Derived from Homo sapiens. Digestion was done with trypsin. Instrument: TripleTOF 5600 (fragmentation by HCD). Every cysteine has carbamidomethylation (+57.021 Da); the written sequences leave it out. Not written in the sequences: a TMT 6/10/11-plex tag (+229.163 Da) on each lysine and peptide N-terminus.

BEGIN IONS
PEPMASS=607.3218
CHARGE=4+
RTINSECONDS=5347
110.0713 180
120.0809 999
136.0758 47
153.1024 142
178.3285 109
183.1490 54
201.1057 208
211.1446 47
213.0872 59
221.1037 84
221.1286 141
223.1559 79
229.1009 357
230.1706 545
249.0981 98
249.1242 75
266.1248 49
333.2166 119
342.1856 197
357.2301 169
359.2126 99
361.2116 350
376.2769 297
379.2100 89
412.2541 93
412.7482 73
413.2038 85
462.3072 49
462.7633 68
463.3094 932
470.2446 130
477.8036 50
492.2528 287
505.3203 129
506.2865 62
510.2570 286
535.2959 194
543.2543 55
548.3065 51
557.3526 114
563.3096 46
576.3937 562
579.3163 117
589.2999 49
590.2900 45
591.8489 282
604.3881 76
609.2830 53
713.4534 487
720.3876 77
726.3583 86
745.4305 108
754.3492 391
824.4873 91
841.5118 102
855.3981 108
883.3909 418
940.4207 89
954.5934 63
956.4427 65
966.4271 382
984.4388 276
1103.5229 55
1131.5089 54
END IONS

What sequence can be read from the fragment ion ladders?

Given a precursor m/z of 607.3218 and a charge of 4+, the neutral mass equals 2425.258 Da.

y-ion series, C-terminus onward, starting at 19.018 (water plus a proton):
y1 376.2769: +357.2591 = K(+229.16)
y2 463.3094: +87.0325 = S
y3 576.3937: +113.0843 = L/I
y4 713.4534: +137.0597 = H
y5 841.5118: +128.0584 = Q
y6 954.5934: +113.0816 = L/I
Taking the last y ion from MH+ leaves 1471.67 = an unresolved gap

b ions read from the N-terminal end; the starting point is a proton (1.007):
b1 361.2116: +360.2043 = M with the terminal +229.16
b2 492.2528: +131.0412 = M
b4 754.3492: +262.0964 = a gap consistent with D + F, or M + M
b5 883.3909: +129.0417 = E
b6 984.4388: +101.0479 = T
b7 1131.5089: +147.0701 = F

b 1131.5089 plus y 954.5934 differs from the neutral mass plus two protons by 341.17 = an unresolved gap

From these steps alone: MM[262.0964]ETF[341.17]LQHLSK. Read L as L or I.

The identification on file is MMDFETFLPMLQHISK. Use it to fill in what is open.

The gap of 262.0964 is DF, calculated 262.095.
The gap of 341.17 is LPM, calculated 341.177.
Total: 2425.261 Da calculated, 2425.258 Da from the precursor.

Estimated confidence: 99%
Labelled peaks: 120.0809 -> immonium F | 463.3094 -> y2 | 576.3937 -> y3 | 230.1706 -> intact tag | 713.4534 -> y4 | 883.3909 -> b5 | 754.3492 -> b4 | 966.4271 -> b6-H2O | 229.1009 -> int(PM) | 361.2116 -> b1 | 376.2769 -> y1 | 492.2528 -> b2 | 591.8489 -> y8(2+) | 984.4388 -> b6 | 201.1057 -> int(PM-CO) | 342.1856 -> int(LPM) | 110.0713 -> immonium H | 357.2301 -> y4(2+) | 221.1286 -> int(TF-CO) | 470.2446 -> int(PMLQ) | 333.2166 -> a1 | 855.3981 -> a5 | 841.5118 -> y5 | 412.2541 -> y5-H2O(2+) | 824.4873 -> y5-NH3 | 379.2100 -> int(LQH) | 726.3583 -> a4 | 223.1559 -> y2-H2O(2+) | 720.3876 -> int(PMLQHI) | 249.1242 -> int(TF) | 412.7482 -> y5-NH3(2+) | 956.4427 -> a6 | 954.5934 -> y6 | 1131.5089 -> b7 | 183.1490 -> int(LP-CO) | 477.8036 -> y6(2+) | 266.1248 -> int(QH) | 211.1446 -> int(LP)